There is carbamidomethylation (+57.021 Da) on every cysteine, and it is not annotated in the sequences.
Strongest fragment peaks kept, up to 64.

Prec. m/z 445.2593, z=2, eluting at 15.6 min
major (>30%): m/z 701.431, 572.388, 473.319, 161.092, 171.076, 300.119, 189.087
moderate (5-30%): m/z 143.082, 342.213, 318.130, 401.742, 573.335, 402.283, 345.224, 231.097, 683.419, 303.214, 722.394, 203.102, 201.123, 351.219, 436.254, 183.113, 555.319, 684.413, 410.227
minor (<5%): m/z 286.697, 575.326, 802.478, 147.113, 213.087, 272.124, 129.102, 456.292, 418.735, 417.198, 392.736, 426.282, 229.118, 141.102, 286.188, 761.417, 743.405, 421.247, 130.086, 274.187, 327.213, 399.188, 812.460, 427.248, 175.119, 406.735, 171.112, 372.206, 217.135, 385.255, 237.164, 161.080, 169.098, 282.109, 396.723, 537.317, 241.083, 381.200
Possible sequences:
#1 STEVAVRK | near certain
Modified residues: none | Formula: C37H68N12O13 | Theoretical neutral mass: 888.5029 Da | Precursor error: +1.3 ppm | Explained intensity: 82% | Backbone bonds with an ion: 7 of 7 | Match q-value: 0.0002 | Precursor neutral mass: 888.504 Da | Order not fixed by the main ion series: none
Ions assigned: 129.102 -> y1-H2O, 130.086 -> y1-NH3, 147.113 -> y1, 161.092 -> a2, 171.076 -> b2-H2O, 171.112 -> int VA, 189.087 -> b2, 201.123 -> int EV-CO, 203.102 -> int TE-CO, 213.087 -> int TE-H2O, 229.118 -> int EV, 231.097 -> int TE, 237.164 -> y4++, 286.188 -> y2-NH3, 286.697 -> y5++, 300.119 -> b3-H2O, 303.214 -> y2, 318.130 -> b3, 327.213 -> int AVR, 342.213 -> y6-H2O++, 351.219 -> y6++, 372.206 -> b7++, 385.255 -> y3-NH3, 392.736 -> y7-H2O++, 399.188 -> b4-H2O, 401.742 -> y7++, 402.283 -> y3, 417.198 -> b4, 426.282 -> int VAVR, 436.254 -> precursor-H2O++, 456.292 -> y4-NH3, 473.319 -> y4, 572.388 -> y5, 683.419 -> y6-H2O, 701.431 -> y6, 743.405 -> b7, 802.478 -> y7

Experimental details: This sample is of Trichoplusia ni origin. Experimental condition: strain: High Five cells; material: purified recombinant human UBR4/KCMF1/CALM1 complex with copurified insect proteins; extract: HisTrap affinity and size-exclusion purification. Digestion protease: trypsin. Which instrument and fragmentation? Orbitrap Exploris 480 and HCD.